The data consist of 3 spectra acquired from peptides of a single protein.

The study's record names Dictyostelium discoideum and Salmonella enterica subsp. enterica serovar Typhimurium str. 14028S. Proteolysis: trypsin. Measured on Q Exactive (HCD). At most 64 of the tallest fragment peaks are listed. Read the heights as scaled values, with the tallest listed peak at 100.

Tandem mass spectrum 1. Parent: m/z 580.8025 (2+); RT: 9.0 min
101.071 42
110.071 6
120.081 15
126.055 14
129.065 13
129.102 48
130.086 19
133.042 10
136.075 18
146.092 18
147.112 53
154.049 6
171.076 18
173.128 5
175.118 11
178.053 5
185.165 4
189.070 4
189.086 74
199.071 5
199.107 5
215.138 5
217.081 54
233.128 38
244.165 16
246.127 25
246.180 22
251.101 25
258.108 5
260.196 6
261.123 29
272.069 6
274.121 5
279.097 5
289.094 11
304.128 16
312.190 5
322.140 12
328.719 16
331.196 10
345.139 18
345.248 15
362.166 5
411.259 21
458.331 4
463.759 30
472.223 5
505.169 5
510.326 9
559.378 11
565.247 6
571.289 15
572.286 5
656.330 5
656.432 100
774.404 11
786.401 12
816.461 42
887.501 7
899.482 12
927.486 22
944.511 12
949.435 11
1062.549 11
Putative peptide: SEQC(cam)PTLVVK
Probability: 99%
Explained peaks: 656.432 -> y6, 189.086 -> a2, 217.081 -> b2, 147.112 -> y1, 129.102 -> y1-H2O, 101.071 -> imm. Q, 816.461 -> y7, 463.759 -> y8-H2O^2, 246.180 -> y2, 927.486 -> y8-NH3, 411.259 -> int. PTLV, 130.086 -> y1-NH3, 345.139 -> b3, 328.719 -> y6^2, 345.248 -> y3, 944.511 -> y8, 289.094 -> int. QC(cam), 559.378 -> y5, 133.042 -> imm. C(cam), 510.326 -> int. PTLVV, 215.138 -> int. TL, 472.223 -> int. C(cam)PTL, 199.071 -> b2-H2O, 199.107 -> int. PT, 505.169 -> b4, 312.190 -> int. PTL, 572.286 -> parent-NH3^2, 258.108 -> int. EQ, 458.331 -> y4

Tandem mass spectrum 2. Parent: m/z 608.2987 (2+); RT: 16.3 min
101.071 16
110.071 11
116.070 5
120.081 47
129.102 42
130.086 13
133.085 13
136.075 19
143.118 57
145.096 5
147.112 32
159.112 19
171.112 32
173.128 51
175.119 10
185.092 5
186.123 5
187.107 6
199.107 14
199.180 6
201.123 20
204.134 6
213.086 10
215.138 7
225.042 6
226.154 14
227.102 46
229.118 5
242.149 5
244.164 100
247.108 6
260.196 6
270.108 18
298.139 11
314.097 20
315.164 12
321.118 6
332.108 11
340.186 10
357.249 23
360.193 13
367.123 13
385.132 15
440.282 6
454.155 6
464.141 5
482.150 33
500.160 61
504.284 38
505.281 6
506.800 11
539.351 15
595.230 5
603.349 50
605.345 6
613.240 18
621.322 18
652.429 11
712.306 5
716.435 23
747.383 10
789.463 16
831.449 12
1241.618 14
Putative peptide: (pyro)-QGTDDLVM(ox)LPK
Probability: 99%
Explained peaks: 244.164 -> y2, 500.160 -> b5, 603.349 -> y5, 129.102 -> y1-H2O, 504.284 -> y4, 482.150 -> b5-H2O, 147.112 -> y1, 357.249 -> y3, 716.435 -> y6, 314.097 -> int. TDD-H2O, 613.240 -> b6, 270.108 -> b3, 101.071 -> imm. Q, 385.132 -> b4, 539.351 -> y5-CH4SO, 226.154 -> y2-H2O, 130.086 -> y1-NH3, 367.123 -> b4-H2O, 360.193 -> int. LVM(ox), 831.449 -> y7, 332.108 -> int. TDD, 440.282 -> y4-CH4SO, 712.306 -> b7, 595.230 -> b6-H2O

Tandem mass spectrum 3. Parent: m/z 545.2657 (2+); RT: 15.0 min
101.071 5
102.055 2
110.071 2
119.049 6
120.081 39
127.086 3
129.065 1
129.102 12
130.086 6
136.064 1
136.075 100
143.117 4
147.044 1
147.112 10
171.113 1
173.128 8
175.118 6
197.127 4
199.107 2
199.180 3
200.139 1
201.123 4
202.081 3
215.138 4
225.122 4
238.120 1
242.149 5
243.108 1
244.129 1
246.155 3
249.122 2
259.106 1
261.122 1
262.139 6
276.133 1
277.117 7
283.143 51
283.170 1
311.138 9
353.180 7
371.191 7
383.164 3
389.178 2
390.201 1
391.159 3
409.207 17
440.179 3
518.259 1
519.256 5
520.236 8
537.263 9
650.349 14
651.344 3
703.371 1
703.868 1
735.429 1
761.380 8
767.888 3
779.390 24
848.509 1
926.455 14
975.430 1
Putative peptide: YFEIQFDK
Probability: 99%
Explained peaks: 136.075 -> imm. Y, 283.143 -> a2, 120.081 -> imm. F, 779.390 -> y6, 409.207 -> y3, 650.349 -> y5, 926.455 -> y7, 129.102 -> y1-H2O, 147.112 -> y1, 311.138 -> b2, 537.263 -> y4, 520.236 -> y4-NH3, 761.380 -> y6-H2O, 277.117 -> int. FE, 371.191 -> int. EIQ, 353.180 -> int. EIQ-H2O, 262.139 -> y2, 130.086 -> y1-NH3, 242.149 -> int. IQ, 519.256 -> y4-H2O, 101.071 -> imm. Q, 440.179 -> b3, 391.159 -> int. QFD, 249.122 -> int. FE-CO, 102.055 -> imm. E, 390.201 -> y6^2, 244.129 -> y2-H2O, 276.133 -> int. QF, 259.106 -> int. FE-H2O, 518.259 -> int. FEIQ

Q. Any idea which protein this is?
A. Myosin IB heavy chain (myoB, P34092, Dictyostelium discoideum).

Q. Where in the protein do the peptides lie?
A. QGTDDLVMLPK (9-19), YFEIQFDK (163-170), SEQCPTLVVK (891-900).

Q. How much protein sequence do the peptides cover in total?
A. 29 of its 1111 residues (3%).